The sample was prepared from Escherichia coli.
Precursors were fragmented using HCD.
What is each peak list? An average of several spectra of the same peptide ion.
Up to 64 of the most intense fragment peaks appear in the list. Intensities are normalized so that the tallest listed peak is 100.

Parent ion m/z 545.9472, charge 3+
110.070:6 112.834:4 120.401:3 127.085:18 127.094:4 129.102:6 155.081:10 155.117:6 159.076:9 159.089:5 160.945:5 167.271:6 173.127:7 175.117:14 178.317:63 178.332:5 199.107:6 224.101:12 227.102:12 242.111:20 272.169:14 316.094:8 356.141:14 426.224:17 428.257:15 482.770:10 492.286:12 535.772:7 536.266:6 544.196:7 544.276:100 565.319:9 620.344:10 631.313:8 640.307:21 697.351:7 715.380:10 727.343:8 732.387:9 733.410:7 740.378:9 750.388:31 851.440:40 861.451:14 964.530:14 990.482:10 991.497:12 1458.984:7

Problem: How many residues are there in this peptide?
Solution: The peptide is 17 residues long.

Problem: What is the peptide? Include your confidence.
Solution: GPSICDVLTGGAHGVPR
Estimated probability: 99%

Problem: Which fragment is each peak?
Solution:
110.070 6 imm. H
112.834 4 ?
120.401 3 ?
127.085 18 a2
127.094 4 ?
129.102 6 ?
155.081 10 b2
155.117 6 ?
159.076 9 ?
159.089 5 ?
160.945 5 ?
167.271 6 ?
173.127 7 ?
175.117 14 y1
178.317 63 ?
178.332 5 ?
199.107 6 ?
224.101 12 b3-H2O
227.102 12 ?
242.111 20 b3
272.169 14 y2
316.094 8 ?
356.141 14 ?
426.224 17 y9++
428.257 15 y4
482.770 10 y10++
492.286 12 ?
535.772 7 ?
536.266 6 ?
544.196 7 ?
544.276 100 ?
565.319 9 y5
620.344 10 ?
631.313 8 ?
640.307 21 ?
697.351 7 ?
715.380 10 ?
727.343 8 ?
732.387 9 ?
733.410 7 ?
740.378 9 ?
750.388 31 y8
851.440 40 y9
861.451 14 ?
964.530 14 y10
990.482 10 ?
991.497 12 ?
1458.984 7 ?